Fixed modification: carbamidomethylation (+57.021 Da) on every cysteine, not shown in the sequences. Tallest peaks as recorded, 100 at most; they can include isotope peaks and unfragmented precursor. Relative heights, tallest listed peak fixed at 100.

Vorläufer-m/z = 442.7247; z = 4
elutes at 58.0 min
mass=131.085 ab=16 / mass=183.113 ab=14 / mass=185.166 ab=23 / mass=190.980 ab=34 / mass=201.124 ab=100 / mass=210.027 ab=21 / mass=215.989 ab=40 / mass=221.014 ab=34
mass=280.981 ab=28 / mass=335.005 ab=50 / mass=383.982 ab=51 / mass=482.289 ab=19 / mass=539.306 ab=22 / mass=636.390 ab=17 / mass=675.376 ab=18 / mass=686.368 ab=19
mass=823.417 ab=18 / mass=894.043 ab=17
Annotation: 482.289 (y4); 539.306 (y5); 686.368 (y6); 823.417 (y7); 201.124 (a2)
Peptide: DIDTTISAQHFGHAVR (high, 90%)
Intensity explained: 33% | Bonds covered: 4 of 15 | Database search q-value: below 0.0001 | From protein: Probable nitronate monooxygenase (fabK, A0A0H2ZNM6) | Species: Streptococcus pneumoniae | Residues the ladder does not order: D1-Q9, H13-R16

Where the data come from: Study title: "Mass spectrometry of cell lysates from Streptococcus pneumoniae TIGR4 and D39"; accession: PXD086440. The study covers Streptococcus pneumoniae TIGR4 and Streptococcus pneumoniae D39. The sample: strain: D39; genotype: wild type; material: cell lysate; extract: size-exclusion fractions 4-5, >10 kDa, SDS-PAGE band. Cleavage enzyme: trypsin. These spectra were measured on Q Exactive HF.